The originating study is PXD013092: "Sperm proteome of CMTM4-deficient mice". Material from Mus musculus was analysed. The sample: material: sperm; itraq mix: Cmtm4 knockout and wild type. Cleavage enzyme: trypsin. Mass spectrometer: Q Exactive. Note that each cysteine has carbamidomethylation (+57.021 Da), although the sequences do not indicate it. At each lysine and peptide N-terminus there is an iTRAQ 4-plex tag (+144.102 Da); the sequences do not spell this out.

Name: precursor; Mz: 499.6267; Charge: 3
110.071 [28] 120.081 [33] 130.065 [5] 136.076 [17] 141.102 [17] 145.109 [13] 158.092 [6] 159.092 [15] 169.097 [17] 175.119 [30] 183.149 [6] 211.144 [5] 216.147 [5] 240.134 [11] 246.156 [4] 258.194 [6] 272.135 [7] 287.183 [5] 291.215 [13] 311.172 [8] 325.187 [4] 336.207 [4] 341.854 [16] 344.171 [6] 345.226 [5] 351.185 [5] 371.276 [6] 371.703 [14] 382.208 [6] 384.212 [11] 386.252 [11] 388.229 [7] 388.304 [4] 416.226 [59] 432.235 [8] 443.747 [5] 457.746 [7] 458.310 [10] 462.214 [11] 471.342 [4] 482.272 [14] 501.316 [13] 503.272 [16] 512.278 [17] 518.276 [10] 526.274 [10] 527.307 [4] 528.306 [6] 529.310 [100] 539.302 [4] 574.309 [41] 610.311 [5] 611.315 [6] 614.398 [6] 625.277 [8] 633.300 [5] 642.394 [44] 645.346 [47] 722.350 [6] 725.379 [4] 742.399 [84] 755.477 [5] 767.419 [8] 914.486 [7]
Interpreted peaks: 141.102 [int. PA-CO] | 145.109 [whole tag] | 158.092 [y1-NH3] | 159.092 [W immonium] | 169.097 [int. PA] | 175.119 [y1] | 183.149 [int. LP-CO] | 211.144 [int. LP] | 216.147 [b1] | 240.134 [int. PAA] | 287.183 [b2] | 311.172 [int. PAAA] | 344.171 [y2-NH3] | 371.703 [y7²⁺] | 382.208 [int. PAAAA] | 388.229 [a3] | 416.226 [b3] | 432.235 [y3] | 501.316 [a4] | 503.272 [y4] | 529.310 [b4] | 574.309 [y5] | 614.398 [a5] | 642.394 [b5] | 645.346 [y6] | 725.379 [y7-NH3] | 742.399 [y7] | 755.477 [b6]
Likeliest peptide: AAELLLPAAAAWR
Match probability: 0.99
Modifications: only the fixed ones; Molecular formula: C67[13C]3H113N18[15N]O17; Calculated mass: 1495.8633 Da; Mass error: -3.3 ppm; Matched intensity: 65%; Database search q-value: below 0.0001; Measured neutral mass: 1495.858 Da; Stretches of unproven order: A11-W12